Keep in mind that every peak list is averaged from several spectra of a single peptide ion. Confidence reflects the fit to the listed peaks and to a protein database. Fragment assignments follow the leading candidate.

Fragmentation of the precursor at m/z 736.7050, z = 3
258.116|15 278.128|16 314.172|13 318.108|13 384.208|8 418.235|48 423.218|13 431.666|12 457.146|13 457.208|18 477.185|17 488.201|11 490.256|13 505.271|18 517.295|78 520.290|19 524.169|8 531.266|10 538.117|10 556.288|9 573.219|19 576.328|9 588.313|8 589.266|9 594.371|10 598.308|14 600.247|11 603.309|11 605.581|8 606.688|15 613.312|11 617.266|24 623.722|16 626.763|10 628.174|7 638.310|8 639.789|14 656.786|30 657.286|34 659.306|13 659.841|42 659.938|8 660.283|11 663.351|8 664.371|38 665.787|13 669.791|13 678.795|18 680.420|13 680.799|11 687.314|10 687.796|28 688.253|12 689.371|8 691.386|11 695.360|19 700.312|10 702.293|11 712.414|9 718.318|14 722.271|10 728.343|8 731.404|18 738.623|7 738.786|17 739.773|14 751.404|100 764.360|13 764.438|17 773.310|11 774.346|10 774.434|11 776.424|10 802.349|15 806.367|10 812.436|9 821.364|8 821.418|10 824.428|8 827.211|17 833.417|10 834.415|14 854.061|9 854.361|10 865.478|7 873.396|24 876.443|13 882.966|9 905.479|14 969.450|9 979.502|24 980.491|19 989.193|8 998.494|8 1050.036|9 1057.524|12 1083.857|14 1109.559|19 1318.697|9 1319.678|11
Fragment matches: 751.404 (y7+), 517.295 (y5+), 418.235 (y4+), 659.841 (y12++), 664.371 (y6+), 617.266 (b5+), 979.502 (y9+), 695.360 (y13++), 980.491 (y9+ iso1), 718.318 (b6+), 490.256 (y9++), 318.108 (b3+), 700.312 (b6-H2O+), 969.450 (b9-H2O+), 1318.697 (y12+), 589.266 (a5+)
First choice: DAMWITTAPIEDISFVAATR, probability 0.99
Modified residues: none | Formula: C99H154N24O31S | Theoretical neutral mass: 2207.0933 Da | Bonds covered: 10 of 19 | Order taken from the database: D1-M3, W4-I5, P9-E11, D12-I13, A17-R20

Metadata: Origin (species): Zea mays. Precursors were fragmented using CID.